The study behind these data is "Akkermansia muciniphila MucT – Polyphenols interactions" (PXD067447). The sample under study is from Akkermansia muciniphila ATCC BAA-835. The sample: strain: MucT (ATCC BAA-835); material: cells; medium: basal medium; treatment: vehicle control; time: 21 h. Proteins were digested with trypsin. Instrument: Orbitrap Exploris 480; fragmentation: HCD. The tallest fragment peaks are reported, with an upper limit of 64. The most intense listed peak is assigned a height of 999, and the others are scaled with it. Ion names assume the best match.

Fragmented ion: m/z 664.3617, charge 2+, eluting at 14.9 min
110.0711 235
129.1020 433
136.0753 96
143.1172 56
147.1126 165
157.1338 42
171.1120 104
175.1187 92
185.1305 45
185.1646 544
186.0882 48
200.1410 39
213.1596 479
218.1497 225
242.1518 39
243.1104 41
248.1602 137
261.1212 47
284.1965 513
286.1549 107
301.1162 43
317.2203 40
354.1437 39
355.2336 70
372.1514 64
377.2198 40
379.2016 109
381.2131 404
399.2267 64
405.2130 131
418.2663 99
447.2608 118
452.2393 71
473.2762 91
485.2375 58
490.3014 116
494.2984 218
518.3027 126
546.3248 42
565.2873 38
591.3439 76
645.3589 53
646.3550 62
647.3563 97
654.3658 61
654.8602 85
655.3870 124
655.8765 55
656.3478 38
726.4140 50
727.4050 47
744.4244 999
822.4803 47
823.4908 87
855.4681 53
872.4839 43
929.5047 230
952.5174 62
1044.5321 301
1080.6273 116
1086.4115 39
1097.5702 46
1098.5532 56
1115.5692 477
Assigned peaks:
147.1126	y_1
317.2203	y_3
418.2663	y_4
546.3248	y_5
744.4244	y_7
872.4839	y_8
929.5047	y_9
1044.5321	y_10
1115.5692	y_11
213.1596	b_2
284.1965	b_3
399.2267	b_4
129.1020	y_1-H2O
726.4140	y_7-H2O
727.4050	y_7-NH3
381.2131	b_4-H2O
185.1646	a_2
143.1172	internal GL-CO
157.1338	internal LA-CO
171.1120	internal GL
185.1305	internal LA
186.0882	internal GQ
301.1162	internal DGQ
372.1514	internal ADGQ
485.2375	internal PTQTG
Shortlist:
1. VLADGQPTQTGLK [90%]
Chemical formula: C57H98N16O20
Monoisotopic mass: 1326.7143 Da
Intensity explained: 61%
Bond coverage: 9 of 12
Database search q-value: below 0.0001
Measured neutral mass: 1326.709 Da